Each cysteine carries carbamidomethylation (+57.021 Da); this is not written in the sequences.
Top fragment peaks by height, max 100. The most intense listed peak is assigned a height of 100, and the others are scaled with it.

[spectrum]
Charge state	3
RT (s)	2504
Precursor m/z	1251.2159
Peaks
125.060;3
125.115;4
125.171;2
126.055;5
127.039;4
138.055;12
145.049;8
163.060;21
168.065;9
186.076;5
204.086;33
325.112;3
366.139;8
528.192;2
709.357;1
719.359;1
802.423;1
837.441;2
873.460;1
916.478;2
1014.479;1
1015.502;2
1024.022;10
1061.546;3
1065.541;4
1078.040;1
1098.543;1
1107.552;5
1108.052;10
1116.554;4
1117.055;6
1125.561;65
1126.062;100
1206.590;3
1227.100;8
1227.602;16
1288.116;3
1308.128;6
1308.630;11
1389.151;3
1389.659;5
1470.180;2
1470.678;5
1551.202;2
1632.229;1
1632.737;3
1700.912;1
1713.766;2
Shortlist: not identified

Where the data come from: Source species: Homo sapiens. Peptides were produced with trypsin as the protease. Fragmentation by HCD; spectra measured on Q Exactive.